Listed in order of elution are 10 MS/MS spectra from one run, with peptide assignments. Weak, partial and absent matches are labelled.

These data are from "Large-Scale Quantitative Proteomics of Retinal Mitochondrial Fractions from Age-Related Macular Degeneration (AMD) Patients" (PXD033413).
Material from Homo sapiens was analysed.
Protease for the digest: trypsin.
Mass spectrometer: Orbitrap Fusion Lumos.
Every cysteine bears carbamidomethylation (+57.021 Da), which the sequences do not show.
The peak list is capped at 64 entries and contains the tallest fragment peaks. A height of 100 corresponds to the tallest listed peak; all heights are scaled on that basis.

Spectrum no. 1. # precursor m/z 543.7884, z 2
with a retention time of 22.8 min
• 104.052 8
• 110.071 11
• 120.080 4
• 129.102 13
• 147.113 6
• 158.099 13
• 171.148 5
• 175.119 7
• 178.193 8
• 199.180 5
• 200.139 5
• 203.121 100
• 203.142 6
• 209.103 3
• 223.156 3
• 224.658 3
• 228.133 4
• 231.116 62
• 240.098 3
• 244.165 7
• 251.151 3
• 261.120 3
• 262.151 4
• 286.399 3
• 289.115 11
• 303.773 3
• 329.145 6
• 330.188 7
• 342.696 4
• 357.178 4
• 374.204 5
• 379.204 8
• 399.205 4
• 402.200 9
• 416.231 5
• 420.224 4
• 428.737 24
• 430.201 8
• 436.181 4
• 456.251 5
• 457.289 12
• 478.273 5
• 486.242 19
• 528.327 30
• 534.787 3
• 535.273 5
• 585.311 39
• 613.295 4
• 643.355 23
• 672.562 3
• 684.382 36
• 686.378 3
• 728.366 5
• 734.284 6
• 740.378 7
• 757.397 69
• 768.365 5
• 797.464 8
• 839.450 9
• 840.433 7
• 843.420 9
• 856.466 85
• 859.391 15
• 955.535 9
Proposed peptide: SSNLVVSHSR with an M+1 precursor
Confidence in the match: fairly high
Could also be: -
Modifications: none
Precursor neutral mass: 1085.562 Da (M+1 peak)
Order not shown by the fragments: none
Peak annotations:
imm(H): 110.07
y(1): 175.12
a(3): 261.12
y(2): 262.15
b(3): 289.12
y(6)^2+: 342.70
a(4): 374.20
y(3): 399.21
b(4): 402.20
y(8)^2+: 456.25
y(4): 486.24
y(5): 585.31
y(6): 684.38
y(7): 797.46

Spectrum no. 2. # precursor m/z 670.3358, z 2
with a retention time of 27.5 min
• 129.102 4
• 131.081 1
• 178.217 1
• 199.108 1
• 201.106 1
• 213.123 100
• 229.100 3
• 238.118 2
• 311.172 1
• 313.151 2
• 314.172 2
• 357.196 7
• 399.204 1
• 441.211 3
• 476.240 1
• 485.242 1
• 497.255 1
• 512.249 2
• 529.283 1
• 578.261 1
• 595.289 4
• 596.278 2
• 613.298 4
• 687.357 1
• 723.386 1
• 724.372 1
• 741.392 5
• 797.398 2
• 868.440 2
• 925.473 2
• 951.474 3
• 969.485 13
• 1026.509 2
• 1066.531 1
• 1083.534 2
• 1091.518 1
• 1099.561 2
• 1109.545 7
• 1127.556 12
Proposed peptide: GTPMKPNTQATPP
Confidence in the match: low
Could also be: -
Precursor neutral mass: 1338.657 Da
Peak annotations:
a(2): 131.08
TP internal: 199.11
PM-CO internal: 201.11
y(2): 213.12
PM internal: 229.10
b(3)-H2O: 238.12
PNT internal: 313.15
y(3): 314.17
PMK internal: 357.20
PNTQ internal: 441.21
b(5)-H2O: 497.26
PNTQA internal: 512.25
b(6)-NH3: 595.29
PNTQAT internal: 613.30
b(10): 1026.51
y(10)-H2O: 1066.53
a(11): 1099.56
b(11)-H2O: 1109.55
b(11): 1127.56

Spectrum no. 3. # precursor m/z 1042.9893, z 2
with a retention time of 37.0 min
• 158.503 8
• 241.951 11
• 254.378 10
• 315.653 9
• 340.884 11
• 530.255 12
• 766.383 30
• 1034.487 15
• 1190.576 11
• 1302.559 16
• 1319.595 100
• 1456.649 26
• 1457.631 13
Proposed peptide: GVTSNAVHPGNMMYSNIHR
Confidence in the match: low
Could also be: -
Precursor neutral mass: 2083.964 Da
Peak annotations:
b(6): 530.26
b(8): 766.38
b(11): 1034.49
y(11)-NH3: 1302.56
y(11): 1319.60
y(12): 1456.65

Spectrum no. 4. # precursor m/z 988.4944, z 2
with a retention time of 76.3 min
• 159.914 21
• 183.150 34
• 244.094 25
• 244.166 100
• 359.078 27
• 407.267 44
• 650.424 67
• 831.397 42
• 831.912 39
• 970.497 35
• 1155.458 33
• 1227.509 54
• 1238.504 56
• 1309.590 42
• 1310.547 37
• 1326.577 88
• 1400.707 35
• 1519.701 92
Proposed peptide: MWIQECNGHAVPPLVPK
Confidence in the match: low
Could also be: -
Precursor neutral mass: 1974.974 Da
Peak annotations:
y(2): 244.17
VPPL internal: 407.27
y(6): 650.42
b(10): 1227.51
b(11): 1326.58
y(13)-NH3: 1400.71

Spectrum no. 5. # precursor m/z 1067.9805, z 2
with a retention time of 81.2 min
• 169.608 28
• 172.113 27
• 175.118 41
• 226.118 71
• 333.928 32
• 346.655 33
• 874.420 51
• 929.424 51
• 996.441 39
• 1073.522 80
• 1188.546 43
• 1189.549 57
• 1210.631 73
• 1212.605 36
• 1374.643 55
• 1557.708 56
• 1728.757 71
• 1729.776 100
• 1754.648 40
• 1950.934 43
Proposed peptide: YDKPQEWDAQFFNYQR
Confidence in the match: fairly high
Could also be: -
Modifications: none
Protein's organism: Homo sapiens
Precursor neutral mass: 2133.946 Da
Order not shown by the fragments: Y1-K3, P4-E6, A9-Q10, F11-Q15
Peak annotations:
y(1): 175.12
y(6): 874.42
b(7)-H2O: 929.42
y(8): 1073.52
y(9): 1188.55
y(9) isotope: 1189.55
y(10): 1374.64
y(13): 1728.76

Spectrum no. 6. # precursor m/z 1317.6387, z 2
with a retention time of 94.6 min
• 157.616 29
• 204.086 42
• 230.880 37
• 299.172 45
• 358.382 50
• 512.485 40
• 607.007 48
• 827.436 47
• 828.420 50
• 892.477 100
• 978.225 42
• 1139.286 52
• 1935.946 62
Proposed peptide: NLADATIEINTDDNLEPELKDYK
Confidence in the match: low
Could also be: -
Precursor neutral mass: 2633.263 Da
Peak annotations:
b(3): 299.17
b(8): 828.42
y(7): 892.48
y(16): 1935.95

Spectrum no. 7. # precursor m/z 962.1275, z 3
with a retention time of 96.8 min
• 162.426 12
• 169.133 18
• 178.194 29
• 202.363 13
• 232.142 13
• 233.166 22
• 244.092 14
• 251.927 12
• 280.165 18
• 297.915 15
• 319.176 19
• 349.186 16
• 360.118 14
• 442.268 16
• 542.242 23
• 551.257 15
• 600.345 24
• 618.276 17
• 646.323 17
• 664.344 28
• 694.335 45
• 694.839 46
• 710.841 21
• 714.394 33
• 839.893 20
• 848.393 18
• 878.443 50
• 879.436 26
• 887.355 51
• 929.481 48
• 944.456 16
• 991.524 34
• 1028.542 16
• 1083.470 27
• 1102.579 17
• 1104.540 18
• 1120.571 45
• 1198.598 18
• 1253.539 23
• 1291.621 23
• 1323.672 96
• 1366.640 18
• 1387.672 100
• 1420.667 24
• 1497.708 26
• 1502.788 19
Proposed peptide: CQTHQTMPVTSILPM[+15.9949]DVSQNPLASGR
Confidence in the match: fairly high
Could also be: -
Modifications: oxidation on M15
Protein's organism: Homo sapiens
Precursor neutral mass: 2883.361 Da
Order not shown by the fragments: C1-M7, P8-V9, T10-L13, P14-D16, S18-Q19, P21-A23, G25-R26
Peak annotations:
y(2): 232.14
y(3): 319.18
y(7)-NH3^2+: 349.19
b(9)^2+: 542.24
y(6): 600.35
y(13)^2+: 694.34
y(13)^2+ isotope: 694.84
y(7): 714.39
b(7): 887.36
y(9): 929.48
y(10): 1028.54
b(9): 1083.47
b(11)-H2O: 1253.54
y(13)-CH4SO: 1323.67
b(12)-H2O: 1366.64
y(13): 1387.67
b(13): 1497.71

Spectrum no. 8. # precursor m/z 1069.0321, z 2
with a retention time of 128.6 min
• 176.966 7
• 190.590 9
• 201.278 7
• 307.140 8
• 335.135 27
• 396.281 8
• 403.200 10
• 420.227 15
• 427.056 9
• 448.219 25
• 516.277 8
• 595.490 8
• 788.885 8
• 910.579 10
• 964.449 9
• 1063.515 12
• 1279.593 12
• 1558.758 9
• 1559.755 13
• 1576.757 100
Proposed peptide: GYNLLPSITDVTMENNLSR
Confidence in the match: fairly high
Could also be: -
Modifications: none
Protein's organism: Homo sapiens
Precursor neutral mass: 2136.050 Da
Order not shown by the fragments: G1-N3, P6-I8, T9-D10, T12-R19
Peak annotations:
a(3): 307.14
b(3): 335.14
b(4): 448.22
y(14)^2+: 788.89
y(8): 964.45
y(9): 1063.52
y(11): 1279.59
y(14)-H2O: 1558.76
y(14)-H2O isotope: 1559.76
y(14): 1576.76

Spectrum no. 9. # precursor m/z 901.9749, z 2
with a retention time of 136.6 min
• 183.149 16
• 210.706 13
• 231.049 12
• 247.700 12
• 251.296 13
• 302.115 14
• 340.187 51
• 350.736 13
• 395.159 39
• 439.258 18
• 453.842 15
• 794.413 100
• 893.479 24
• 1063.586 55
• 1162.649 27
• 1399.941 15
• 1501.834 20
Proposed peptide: [+42.0106]-MQPLEVGLVPAPAGEPR
Confidence in the match: fairly high
Could also be: -
Modifications: acetylation on the N-terminus
Protein's organism: Homo sapiens
Precursor neutral mass: 1801.935 Da
Order not shown by the fragments: M1-Q2, P3-E5, G7-L8, P10-R17
Peak annotations:
b(2): 302.12
PLE internal: 340.19
y(8): 794.41
y(9): 893.48
y(11): 1063.59
y(12): 1162.65
y(15): 1501.83

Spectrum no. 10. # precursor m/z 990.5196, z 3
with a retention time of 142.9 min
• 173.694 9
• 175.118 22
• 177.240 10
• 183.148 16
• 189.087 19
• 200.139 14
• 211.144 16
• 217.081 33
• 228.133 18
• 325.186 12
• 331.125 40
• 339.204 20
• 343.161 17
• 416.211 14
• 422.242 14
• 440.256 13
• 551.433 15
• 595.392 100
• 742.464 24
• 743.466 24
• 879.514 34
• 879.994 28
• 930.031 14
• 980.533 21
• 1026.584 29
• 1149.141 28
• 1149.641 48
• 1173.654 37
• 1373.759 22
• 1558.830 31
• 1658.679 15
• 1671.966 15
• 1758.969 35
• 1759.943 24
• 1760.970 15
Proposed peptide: SENLDNPIQTVSLGQSLFFHFPPLLR
Confidence in the match: high
Could also be: -
Modifications: none
Precursor neutral mass: 2968.537 Da
Order not shown by the fragments: S1-E2, L4-N6, P7-V11, S12-L13, G14-Q15, S16-L17, P22-L25
Peak annotations:
y(1): 175.12
PI-CO internal: 183.15
a(2): 189.09
NL-CO internal: 200.14
PI internal: 211.14
b(2): 217.08
NL internal: 228.13
NPI internal: 325.19
b(3): 331.13
PIQ internal: 339.20
NLD internal: 343.16
QTVS internal: 416.21
y(7)^2+: 440.26
y(5): 595.39
y(6): 742.46
y(7): 879.51
y(15)^2+: 879.99
y(8): 1026.58
y(20)^2+: 1149.14
y(20)^2+ isotope: 1149.64
y(9): 1173.65
y(11): 1373.76
y(13): 1558.83
y(15): 1758.97